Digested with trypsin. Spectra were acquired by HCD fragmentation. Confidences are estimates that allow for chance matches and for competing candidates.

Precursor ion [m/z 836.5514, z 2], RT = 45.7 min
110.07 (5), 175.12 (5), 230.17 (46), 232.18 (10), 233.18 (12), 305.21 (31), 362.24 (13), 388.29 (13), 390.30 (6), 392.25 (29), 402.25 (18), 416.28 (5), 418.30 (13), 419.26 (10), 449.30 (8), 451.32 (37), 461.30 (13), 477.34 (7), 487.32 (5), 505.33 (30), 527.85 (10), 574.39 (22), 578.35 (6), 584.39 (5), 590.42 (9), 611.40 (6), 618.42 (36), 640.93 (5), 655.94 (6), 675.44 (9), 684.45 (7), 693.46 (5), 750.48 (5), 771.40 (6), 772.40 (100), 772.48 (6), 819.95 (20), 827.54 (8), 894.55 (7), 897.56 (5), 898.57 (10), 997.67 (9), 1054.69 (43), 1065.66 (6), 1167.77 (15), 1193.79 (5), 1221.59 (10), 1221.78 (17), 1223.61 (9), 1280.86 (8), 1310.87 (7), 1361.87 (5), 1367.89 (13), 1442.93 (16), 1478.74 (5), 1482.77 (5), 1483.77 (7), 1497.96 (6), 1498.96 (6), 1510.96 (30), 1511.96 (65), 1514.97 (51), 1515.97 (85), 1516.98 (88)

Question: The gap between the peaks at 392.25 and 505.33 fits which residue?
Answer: With a residue mass of 113.08, leucine or isoleucine (L/I) matches the gap of 113.08.

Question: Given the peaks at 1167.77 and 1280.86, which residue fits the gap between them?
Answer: Gap of 113.09 observed, consistent with residue mass 113.08 for leucine or isoleucine (L/I).

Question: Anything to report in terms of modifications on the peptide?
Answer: Yes, the following: a TMTpro tag on the N-terminus, a TMTpro tag on K6 and a TMTpro tag on K7.

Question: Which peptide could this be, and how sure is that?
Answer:
  [TMTpro]-SILGNK[TMTpro]K[TMTpro], 95%

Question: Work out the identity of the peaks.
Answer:
305.21: tag ion
392.25: b1
451.32: y1
477.34: a2
487.32: b2-H2O
505.33: b2
527.85: y4++
584.39: y5++
590.42: a3
611.40: b6++
618.42: b3
640.93: y6++
675.44: b4
827.54: p-H2O++
997.67: y3
1054.69: y4
1167.77: y5
1193.79: a6
1221.78: b6
1280.86: y6

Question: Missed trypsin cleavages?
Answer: 1 (after K6).

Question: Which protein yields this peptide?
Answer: Zinc finger protein 132 (ZNF132, P52740, Homo sapiens), residues 277 to 283.

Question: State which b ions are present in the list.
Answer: b1, b2, b3, b4 and b6.

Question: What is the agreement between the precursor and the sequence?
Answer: Theoretical m/z 836.5505; mass error +1.1 ppm.